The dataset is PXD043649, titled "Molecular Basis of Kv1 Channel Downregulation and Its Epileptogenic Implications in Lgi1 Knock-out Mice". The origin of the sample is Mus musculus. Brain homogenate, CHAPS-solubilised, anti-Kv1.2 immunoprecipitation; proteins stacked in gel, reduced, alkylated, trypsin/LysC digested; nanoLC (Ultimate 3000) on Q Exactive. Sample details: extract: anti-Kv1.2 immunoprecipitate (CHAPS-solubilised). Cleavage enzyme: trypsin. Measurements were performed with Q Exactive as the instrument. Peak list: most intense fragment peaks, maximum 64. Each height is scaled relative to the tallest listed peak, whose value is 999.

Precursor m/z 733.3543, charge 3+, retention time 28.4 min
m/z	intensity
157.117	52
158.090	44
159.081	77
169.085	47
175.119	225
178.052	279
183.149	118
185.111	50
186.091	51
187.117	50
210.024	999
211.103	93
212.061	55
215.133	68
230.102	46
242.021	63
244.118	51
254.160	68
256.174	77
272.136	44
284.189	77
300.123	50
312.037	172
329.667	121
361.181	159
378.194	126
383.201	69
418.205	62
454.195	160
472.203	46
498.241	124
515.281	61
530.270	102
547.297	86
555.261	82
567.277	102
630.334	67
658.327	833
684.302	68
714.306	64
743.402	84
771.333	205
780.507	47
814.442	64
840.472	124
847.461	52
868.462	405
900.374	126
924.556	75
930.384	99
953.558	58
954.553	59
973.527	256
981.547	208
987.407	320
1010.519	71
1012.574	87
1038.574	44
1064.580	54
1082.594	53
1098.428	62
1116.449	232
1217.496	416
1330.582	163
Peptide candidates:
  RPEFQPLLTESESE[Carbamidomethyl]HGER (confidence 40%)
  RPEFQPLLTESESEHGE[Carbamidomethyl]R (confidence 25%)
  RPEFQPLLTESESEH[Carbamidomethyl]GER (confidence 20%)
The site of the modification is ambiguous.
Protein match: EPM2A-interacting protein 1 (Epm2aip1, Q8VEH5)
Location: 316-333
Observed mass: 2197.041 Da
Identified fragments (first sequence): y1-NH3 158.090, y1 175.119, b2 254.160, b5++ 329.667, y3 361.181, b6++ 378.194, b3 383.201, y4 498.241, b4 530.270, a5 630.334, b5 658.327, y5 684.302, y6 771.333, a7 840.472, b7 868.462, y7 900.374, a8 953.558, b8 981.547, y8 987.407, b9-H2O 1064.580, b9 1082.594, y9 1116.449, y10 1217.496, y11 1330.582